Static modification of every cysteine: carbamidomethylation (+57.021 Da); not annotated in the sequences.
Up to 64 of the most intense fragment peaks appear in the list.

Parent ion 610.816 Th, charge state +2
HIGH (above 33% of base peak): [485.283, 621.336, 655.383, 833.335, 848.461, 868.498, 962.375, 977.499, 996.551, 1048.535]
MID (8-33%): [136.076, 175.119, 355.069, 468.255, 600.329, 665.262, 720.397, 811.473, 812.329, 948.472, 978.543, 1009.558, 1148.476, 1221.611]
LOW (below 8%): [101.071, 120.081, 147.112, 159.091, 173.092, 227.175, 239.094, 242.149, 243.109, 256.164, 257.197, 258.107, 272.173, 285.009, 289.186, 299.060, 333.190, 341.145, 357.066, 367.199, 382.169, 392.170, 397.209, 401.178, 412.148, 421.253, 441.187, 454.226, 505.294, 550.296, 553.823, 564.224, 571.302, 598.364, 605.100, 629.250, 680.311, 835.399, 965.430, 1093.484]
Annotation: y1+ = 175.119, y3+ = 421.253, y4+ = 550.296, y5+ = 621.336, y6+ = 720.397, y7+ = 848.461, y8+ = 977.499, y9+ = 1048.535, b2+ = 173.092, Q immonium = 101.071, F immonium = 120.081
Candidate: TAAEQVAEFVR
Conf.: 99%
Other contenders: none close
Modifications: none
Elemental formula: C53H85N15O18
Theoretical neutral mass: 1219.6197 Da
Explained intensity: 26%
Cleavages seen: 8 of 10
Precursor neutral mass: 1219.617 Da
Residues the ladder does not order: T1-A2, F9-V10

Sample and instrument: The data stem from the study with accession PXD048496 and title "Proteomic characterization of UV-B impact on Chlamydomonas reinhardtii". The origin of the sample is Chlamydomonas reinhardtii. Sample details: material: cells, membrane-enriched pellet; treatment: UV-B; time: 16 h; medium: High Salt Medium. Proteolytic enzyme: trypsin. MS used: Q Exactive HF.